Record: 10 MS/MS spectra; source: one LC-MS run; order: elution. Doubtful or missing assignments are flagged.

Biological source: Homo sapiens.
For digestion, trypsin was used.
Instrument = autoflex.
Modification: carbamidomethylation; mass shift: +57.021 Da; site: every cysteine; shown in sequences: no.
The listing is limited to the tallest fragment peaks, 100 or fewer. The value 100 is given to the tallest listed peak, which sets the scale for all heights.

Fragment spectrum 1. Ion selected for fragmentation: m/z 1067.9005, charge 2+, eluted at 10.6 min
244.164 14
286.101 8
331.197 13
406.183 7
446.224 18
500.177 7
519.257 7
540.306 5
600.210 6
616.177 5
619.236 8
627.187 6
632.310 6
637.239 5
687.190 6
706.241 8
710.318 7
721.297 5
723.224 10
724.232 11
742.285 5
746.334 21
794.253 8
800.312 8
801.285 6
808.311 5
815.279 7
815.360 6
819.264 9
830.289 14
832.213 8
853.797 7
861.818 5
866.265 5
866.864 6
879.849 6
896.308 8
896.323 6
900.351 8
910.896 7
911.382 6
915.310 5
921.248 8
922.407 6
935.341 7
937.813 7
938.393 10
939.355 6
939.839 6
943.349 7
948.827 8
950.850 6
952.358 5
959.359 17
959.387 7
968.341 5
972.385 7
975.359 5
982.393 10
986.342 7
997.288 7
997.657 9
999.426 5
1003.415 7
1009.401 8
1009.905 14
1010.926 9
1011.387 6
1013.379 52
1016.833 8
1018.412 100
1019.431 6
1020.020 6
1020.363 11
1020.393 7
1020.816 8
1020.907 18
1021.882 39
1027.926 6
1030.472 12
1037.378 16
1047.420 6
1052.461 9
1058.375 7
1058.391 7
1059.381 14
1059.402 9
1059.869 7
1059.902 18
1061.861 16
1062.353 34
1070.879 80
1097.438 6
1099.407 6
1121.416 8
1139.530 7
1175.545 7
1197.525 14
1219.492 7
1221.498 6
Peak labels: {"244.164": "y2", "331.197": "y3", "446.224": "y4", "723.224": "b7", "724.232": "b7+i", "746.334": "y7", "794.253": "b8", "815.360": "y8-98", "896.308": "y8-17", "950.850": "y18-17^2", "959.359": "y18^2", "999.426": "y10-98", "1009.401": "a10", "1018.412": "precursor-98^2", "1020.363": "b10-17", "1037.378": "b10", "1058.391": "precursor-18^2", "1221.498": "b12"}
Likeliest peptide: TDCSSGDASRPSS(+79.97)DNADSPK at M+1
Confidence: more likely than not, 75%
Close rivals: TDCSSGDASRPS(+79.97)SDNADSPK at M+1, less likely, 10%
Too few site-determining ions to place the modification firmly.
Source protein: Rho guanine nucleotide exchange factor 12 (ARHGEF12, Q9NZN5); Observed mass: 2133.786 Da (M+1 peak)

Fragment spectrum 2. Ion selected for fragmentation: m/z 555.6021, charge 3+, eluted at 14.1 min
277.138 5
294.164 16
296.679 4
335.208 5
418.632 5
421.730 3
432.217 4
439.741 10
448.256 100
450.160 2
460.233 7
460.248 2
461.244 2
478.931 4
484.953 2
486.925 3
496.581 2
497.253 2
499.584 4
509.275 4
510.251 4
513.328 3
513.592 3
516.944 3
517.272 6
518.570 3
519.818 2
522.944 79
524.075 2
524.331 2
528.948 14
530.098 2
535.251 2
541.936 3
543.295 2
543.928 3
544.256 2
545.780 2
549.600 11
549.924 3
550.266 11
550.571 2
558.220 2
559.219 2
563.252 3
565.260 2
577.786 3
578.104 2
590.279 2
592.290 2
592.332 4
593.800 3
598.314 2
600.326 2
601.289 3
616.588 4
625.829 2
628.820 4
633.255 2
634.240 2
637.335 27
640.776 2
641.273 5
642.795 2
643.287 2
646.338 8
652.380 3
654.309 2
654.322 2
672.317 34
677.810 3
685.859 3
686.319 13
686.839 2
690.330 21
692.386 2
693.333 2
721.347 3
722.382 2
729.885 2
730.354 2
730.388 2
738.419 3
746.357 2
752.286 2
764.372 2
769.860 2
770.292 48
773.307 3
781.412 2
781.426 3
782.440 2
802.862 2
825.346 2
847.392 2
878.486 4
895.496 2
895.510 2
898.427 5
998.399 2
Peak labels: {"277.138": "b2-17", "294.164": "b2", "335.208": "y5^2", "439.741": "y7-17^2", "448.256": "y7^2", "460.233": "b4-98", "497.253": "y8-17^2", "522.944": "precursor-98^3", "524.331": "y4-17", "545.780": "y9-17^2", "549.600": "precursor-18^3", "549.924": "precursor-17^3", "558.220": "b4", "637.335": "y11-98^2", "640.776": "b10^2", "652.380": "y5-17", "672.317": "b6-98", "677.810": "y11-17^2", "686.319": "y11^2", "752.286": "b6-18", "764.372": "y12^2", "770.292": "b6", "781.426": "y6-17", "878.486": "y7-17", "895.510": "y7"}
Likeliest peptide: HRPS(+79.97)PDPEQRPLR
Confidence: almost certain, 99%
Modified residues: phosphorylation on S4; Calculated mass: 1663.7944 Da; Source protein: Transcription factor ETV6 (ETV6, P41212); Observed mass: 1663.784 Da; Stretches of unproven order: P3-S4, P5-D6, P7-E8, Q9-R10, P11-R13

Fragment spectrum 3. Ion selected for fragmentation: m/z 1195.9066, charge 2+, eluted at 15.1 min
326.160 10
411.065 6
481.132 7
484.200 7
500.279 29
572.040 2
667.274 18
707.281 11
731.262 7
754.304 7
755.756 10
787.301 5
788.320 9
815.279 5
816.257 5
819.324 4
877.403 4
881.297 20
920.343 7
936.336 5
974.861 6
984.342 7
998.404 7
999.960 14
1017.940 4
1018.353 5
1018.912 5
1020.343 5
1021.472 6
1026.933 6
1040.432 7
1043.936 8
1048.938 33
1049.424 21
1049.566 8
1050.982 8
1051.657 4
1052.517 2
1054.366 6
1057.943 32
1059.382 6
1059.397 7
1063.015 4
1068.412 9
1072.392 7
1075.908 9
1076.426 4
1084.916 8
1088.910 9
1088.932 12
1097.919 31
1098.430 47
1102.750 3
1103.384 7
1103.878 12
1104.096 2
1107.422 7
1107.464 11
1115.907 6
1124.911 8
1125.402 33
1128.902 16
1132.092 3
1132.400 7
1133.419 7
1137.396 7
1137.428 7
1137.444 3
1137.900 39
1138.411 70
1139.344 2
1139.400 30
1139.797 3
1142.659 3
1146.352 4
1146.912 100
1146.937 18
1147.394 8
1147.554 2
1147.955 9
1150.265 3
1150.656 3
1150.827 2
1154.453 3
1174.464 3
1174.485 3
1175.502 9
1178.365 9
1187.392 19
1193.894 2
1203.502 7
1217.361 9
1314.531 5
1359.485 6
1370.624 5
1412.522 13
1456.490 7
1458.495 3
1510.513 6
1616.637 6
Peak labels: {"481.132": "internal TS(+79.97)PD", "500.279": "y4", "667.274": "y5", "755.756": "y11^2", "816.257": "y6-18", "881.297": "b8", "1018.353": "b9", "1054.366": "y17-98^2", "1103.384": "y17^2", "1103.878": "y17^2+i", "1146.912": "precursor-98^2", "1174.464": "b10", "1187.392": "precursor-17^2", "1217.361": "y9", "1412.522": "y11-98", "1456.490": "b12", "1510.513": "y11"}
Likeliest peptide: GQSQTS(+79.97)PDHRS(+79.97)DTS(+79.97)S(+79.97)PEVR
Confidence: less likely, 20%
Close rivals: GQS(+79.97)QTSPDHRS(+79.97)DTS(+79.97)S(+79.97)PEVR, less likely, 15%; GQSQTS(+79.97)PDHRS(+79.97)DT(+79.97)SS(+79.97)PEVR, less likely, 10%; GQS(+79.97)QTSPDHRS(+79.97)DT(+79.97)SS(+79.97)PEVR, less likely, 10%
Too few site-determining ions to place the modification firmly.
Observed mass: 2389.799 Da

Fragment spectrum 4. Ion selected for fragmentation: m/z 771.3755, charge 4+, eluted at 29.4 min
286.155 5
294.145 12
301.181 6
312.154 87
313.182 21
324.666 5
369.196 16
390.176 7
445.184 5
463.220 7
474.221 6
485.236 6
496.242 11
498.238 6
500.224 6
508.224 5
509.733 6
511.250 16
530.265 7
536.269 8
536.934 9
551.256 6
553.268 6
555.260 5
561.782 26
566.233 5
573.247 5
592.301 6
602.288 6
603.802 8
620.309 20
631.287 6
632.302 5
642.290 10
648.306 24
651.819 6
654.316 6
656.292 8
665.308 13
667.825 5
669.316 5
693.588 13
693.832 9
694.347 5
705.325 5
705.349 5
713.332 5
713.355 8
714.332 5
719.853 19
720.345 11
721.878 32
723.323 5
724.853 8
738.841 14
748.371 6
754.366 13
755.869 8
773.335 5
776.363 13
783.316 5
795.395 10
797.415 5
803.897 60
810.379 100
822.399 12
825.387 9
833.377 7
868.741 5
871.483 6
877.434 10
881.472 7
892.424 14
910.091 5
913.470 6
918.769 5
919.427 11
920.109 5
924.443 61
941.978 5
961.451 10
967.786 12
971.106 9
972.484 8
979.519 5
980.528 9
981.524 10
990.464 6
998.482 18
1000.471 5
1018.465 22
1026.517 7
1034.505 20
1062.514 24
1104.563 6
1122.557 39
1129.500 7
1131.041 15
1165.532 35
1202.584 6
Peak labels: {"294.145": "b3-18", "312.154": "b3", "369.196": "y3", "485.236": "internal PASQT", "500.224": "b10-17^2", "511.250": "internal PAENV", "536.269": "y16^3", "553.268": "y11-17^2", "555.260": "y5", "561.782": "y11^2", "603.802": "y12-17^2", "642.290": "y6", "648.306": "internal PAENVH", "665.308": "b15^2", "667.825": "y13-17^2", "693.588": "y29^4", "705.325": "b7-18", "713.332": "y7", "719.853": "y14^2", "723.323": "b7", "738.841": "b16^2", "754.366": "y24^3", "795.395": "y16-17^2", "803.897": "y16^2", "810.379": "y8", "822.399": "b8", "825.387": "y26^3", "877.434": "y17^2", "924.443": "b30^3", "961.451": "y20-17^2", "998.482": "y21^2", "1062.514": "y23^2", "1104.563": "y11-18", "1122.557": "y11", "1131.041": "y24^2"}
Likeliest peptide: S(-18.01)LEPAENVHGAGGGAFPASQTPSKPASADGHR
Confidence: more likely than not, 75%
Close rivals: SLE(-18.01)PAENVHGAGGGAFPASQTPSKPASADGHR, less likely, 15%
Too few site-determining ions to place the modification firmly.
Source protein: Proto-oncogene tyrosine-protein kinase Src (SRC, P12931); Observed mass: 3081.473 Da

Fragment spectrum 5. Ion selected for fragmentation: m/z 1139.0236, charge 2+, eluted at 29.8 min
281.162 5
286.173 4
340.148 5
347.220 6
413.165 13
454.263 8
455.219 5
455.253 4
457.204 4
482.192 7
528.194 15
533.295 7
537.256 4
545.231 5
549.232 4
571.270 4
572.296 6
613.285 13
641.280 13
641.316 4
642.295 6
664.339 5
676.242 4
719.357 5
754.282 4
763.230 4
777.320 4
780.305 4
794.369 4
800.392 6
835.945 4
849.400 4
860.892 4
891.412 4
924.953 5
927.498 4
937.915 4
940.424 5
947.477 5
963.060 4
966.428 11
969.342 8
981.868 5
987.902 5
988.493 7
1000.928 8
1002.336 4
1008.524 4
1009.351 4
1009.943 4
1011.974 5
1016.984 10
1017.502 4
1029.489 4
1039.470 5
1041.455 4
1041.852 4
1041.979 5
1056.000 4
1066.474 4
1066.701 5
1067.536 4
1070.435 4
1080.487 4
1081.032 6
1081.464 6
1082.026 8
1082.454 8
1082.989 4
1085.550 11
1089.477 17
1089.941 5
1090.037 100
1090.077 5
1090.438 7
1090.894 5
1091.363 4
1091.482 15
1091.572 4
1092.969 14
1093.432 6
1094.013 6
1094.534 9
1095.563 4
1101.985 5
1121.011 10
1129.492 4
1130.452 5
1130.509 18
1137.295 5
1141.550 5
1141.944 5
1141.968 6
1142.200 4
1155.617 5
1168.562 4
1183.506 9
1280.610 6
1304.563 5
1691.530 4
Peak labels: {"413.165": "b4", "454.263": "internal PEVK", "528.194": "b5", "533.295": "y5", "613.285": "a6", "641.280": "b6", "966.428": "b9", "988.493": "y9-98", "1000.928": "b18-17^2", "1016.984": "b19-98^2", "1085.550": "y10-98", "1090.037": "precursor-98^2", "1094.534": "b10", "1130.509": "precursor-17^2", "1183.506": "y10"}
Likeliest peptide: PGEEDLPEVKPKS(+79.97)EEEGSLK
Confidence: more likely than not, 75%
Close rivals: PGEEDLPEVKPKSEEEGS(+79.97)LK, less likely, 5%
Too few site-determining ions to place the modification firmly.
Source protein: Carbonic anhydrase 9 (CA9, Q16790); Observed mass: 2276.033 Da

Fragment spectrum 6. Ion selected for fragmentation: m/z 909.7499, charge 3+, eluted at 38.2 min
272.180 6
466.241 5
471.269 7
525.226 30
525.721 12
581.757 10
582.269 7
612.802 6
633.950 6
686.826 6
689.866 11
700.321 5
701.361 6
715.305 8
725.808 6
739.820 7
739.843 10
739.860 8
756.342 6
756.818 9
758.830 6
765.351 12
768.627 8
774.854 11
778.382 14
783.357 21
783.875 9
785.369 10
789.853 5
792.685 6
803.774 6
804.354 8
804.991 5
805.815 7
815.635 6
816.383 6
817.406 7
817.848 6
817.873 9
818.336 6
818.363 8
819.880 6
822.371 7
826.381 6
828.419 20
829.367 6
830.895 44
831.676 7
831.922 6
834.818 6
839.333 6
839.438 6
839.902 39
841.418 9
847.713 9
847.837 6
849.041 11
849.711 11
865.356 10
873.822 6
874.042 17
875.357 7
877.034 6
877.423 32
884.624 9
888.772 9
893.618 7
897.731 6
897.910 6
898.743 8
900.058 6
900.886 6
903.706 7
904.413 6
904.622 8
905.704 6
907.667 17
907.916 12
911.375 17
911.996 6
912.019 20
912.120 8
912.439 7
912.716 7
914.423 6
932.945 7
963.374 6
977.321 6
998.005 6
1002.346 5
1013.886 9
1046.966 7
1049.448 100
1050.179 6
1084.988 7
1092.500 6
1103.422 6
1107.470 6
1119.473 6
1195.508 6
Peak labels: {"525.226": "y9^2", "739.843": "b17^2", "778.382": "b9", "783.357": "b18^2", "804.354": "y15^2", "830.895": "b19-18^2", "839.902": "b19^2", "865.356": "y7", "1049.448": "y9"}
Likeliest peptide: LGPASGHGTPASSPSSSSLPSPMS(+79.97)PTPR
Confidence: about even, 45%
Close rivals: LGPASGHGTPASSPSSSSLPSPMSPT(+79.97)PR, less likely, 10%
Too few site-determining ions to place the modification firmly.
Observed mass: 2726.228 Da

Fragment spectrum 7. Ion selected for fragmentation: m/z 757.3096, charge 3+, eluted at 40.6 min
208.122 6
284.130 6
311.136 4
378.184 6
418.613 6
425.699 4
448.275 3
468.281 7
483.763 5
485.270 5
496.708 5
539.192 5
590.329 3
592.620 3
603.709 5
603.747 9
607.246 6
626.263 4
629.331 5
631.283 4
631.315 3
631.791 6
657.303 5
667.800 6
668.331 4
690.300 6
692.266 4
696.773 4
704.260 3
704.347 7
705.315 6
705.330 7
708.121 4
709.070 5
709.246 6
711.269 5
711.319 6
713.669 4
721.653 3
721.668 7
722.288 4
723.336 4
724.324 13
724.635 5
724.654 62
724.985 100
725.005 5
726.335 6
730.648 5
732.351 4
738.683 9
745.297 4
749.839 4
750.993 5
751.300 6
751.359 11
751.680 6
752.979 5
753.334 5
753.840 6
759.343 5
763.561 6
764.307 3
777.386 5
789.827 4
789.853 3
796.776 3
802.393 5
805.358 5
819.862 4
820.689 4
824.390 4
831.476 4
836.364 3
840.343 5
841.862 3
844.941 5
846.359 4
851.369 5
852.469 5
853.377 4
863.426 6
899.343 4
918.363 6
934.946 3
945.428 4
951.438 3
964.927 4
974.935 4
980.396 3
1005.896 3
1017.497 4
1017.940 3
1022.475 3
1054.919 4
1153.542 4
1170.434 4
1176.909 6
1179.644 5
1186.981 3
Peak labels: {"311.136": "b2", "603.747": "y9^2", "692.266": "b5", "696.773": "y11-18^2", "705.330": "y12-98^2", "724.654": "precursor-98^3", "724.985": "precursor-98^3+i", "745.297": "b6-18", "751.300": "precursor-18^3", "789.827": "y13^2", "805.358": "y14-98^2", "980.396": "y7"}
Likeliest peptide: YFDHEAPFGPEEMKYS(+79.97)SR
Confidence: less likely, 25%
Close rivals: YFDHEAPFGPEEMKYSS(+79.97)R, less likely, 15%
Too few site-determining ions to place the modification firmly.
Observed mass: 2268.907 Da

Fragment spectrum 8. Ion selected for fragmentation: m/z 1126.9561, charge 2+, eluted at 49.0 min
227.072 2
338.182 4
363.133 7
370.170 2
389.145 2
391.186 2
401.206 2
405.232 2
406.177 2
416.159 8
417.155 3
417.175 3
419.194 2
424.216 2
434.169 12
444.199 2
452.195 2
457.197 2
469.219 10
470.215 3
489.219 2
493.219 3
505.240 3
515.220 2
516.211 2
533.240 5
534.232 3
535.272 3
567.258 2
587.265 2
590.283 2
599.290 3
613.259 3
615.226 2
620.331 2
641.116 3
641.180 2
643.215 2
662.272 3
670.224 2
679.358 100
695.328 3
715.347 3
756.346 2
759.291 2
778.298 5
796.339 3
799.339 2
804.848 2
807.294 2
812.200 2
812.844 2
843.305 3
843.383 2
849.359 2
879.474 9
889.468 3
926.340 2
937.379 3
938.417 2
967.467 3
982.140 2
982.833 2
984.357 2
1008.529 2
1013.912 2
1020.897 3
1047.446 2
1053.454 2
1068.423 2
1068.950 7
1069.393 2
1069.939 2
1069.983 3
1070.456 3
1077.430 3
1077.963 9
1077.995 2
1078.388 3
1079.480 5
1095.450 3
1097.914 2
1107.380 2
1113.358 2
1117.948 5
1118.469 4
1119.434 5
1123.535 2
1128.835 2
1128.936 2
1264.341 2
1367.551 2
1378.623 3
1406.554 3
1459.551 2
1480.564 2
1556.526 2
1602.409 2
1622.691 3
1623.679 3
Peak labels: {"338.182": "y2", "363.133": "b3", "370.170": "b4-64", "406.177": "a4", "416.159": "b4-18", "434.169": "b4", "452.195": "y3-17", "469.219": "y3", "505.240": "a5", "515.220": "b5-18", "516.211": "b5-17", "533.240": "b5", "662.272": "b6", "679.358": "y5", "759.291": "b7-18", "879.474": "y7", "937.379": "y16-17^2", "1008.529": "y8", "1053.454": "y18^2", "1077.963": "precursor-98^2", "1113.358": "b10-17", "1117.948": "precursor-18^2", "1123.535": "y9", "1378.623": "y12-98", "1556.526": "b14-18", "1622.691": "y14-98"}
Likeliest peptide: M(+15.99)NTAVEDAS(+79.97)DDESIPIMYR
Confidence: almost certain, 99%
Modified residues: oxidation on M1 and phosphorylation on S9; Calculated mass: 2251.9014 Da; Source protein: ZZ-type zinc finger-containing protein 3 (ZZZ3, Q8IYH5); Observed mass: 2251.898 Da; Stretches of unproven order: N2-T3, D7-D10, S13-I14, P15-I16, Y18-R19

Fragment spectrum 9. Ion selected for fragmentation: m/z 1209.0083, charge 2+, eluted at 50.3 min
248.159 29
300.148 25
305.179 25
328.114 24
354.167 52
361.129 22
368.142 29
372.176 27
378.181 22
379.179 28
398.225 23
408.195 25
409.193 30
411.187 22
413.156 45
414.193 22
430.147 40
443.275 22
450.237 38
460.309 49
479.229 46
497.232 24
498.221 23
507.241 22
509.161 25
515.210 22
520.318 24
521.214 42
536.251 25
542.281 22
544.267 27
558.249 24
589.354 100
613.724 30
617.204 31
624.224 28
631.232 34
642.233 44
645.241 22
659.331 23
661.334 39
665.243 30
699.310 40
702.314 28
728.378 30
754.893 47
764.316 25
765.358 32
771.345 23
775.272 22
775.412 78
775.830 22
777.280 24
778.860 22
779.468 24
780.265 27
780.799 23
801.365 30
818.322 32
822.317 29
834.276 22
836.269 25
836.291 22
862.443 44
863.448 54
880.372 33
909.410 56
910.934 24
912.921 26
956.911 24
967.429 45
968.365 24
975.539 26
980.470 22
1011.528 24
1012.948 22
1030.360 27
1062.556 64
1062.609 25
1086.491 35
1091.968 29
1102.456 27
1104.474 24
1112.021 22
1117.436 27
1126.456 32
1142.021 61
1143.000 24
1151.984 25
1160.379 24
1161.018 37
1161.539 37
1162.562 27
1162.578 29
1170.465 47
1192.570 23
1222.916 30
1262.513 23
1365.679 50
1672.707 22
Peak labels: {"248.159": "y2", "372.176": "internal EEL", "378.181": "b3-18", "443.275": "y4-17", "460.309": "y4", "479.229": "b4-18", "497.232": "b4", "536.251": "b5-18", "589.354": "y5", "775.412": "y7", "836.291": "b7", "862.443": "y8", "975.539": "y9", "1012.948": "y20-98^2", "1062.556": "y10", "1086.491": "y21-98^2", "1126.456": "y21-18^2", "1170.465": "b11-98", "1365.679": "y13"}
Likeliest peptide: FFTTGS(+79.97)DSESESSLSGEELVTK
Confidence: about even, 40%
Close rivals: FFTTGSDS(+79.97)ESESSLSGEELVTK, less likely, 25%; FFT(+79.97)TGSDSESESSLSGEELVTK, less likely, 15%; FFTT(+79.97)GSDSESESSLSGEELVTK, less likely, 10%
Too few site-determining ions to place the modification firmly.
Observed mass: 2416.002 Da

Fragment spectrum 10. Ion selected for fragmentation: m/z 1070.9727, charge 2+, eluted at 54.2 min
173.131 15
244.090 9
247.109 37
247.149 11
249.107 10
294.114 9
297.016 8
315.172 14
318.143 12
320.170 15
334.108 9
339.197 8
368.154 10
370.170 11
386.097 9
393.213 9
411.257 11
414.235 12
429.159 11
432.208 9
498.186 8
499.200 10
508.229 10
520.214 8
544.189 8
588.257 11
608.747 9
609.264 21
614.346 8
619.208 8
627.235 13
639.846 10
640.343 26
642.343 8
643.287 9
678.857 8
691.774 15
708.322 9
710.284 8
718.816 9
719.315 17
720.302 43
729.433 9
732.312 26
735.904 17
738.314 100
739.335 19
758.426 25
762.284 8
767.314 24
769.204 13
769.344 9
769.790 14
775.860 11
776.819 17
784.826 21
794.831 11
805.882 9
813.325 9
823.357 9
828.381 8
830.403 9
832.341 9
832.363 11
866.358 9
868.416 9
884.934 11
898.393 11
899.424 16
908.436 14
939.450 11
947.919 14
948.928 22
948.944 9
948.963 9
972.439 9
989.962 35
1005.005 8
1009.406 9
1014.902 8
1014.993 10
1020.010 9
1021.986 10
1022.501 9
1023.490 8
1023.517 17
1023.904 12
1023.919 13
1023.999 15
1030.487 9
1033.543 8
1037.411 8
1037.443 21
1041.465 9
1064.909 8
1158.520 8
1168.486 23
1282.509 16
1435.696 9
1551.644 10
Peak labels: {"247.109": "y2", "414.235": "internal VSLN", "429.159": "internal EPSD", "508.229": "b4", "544.189": "internal PSDED", "609.264": "b5", "640.343": "b6-98", "691.774": "b12^2", "720.302": "b6-18", "732.312": "b13-18^2", "738.314": "b6", "784.826": "b14^2", "832.363": "b15-18^2", "898.393": "b16^2", "939.450": "b9-98", "947.919": "b17^2", "1021.986": "precursor-98^2", "1037.443": "b9", "1551.644": "b14-17"}
Likeliest peptide: RLS(+79.97)ATEPSDEDTVSLNVPM
Confidence: more likely than not, 70%
Close rivals: RLSAT(+79.97)EPSDEDTVSLNVPM, less likely, 5%
Too few site-determining ions to place the modification firmly.
Observed mass: 2139.931 Da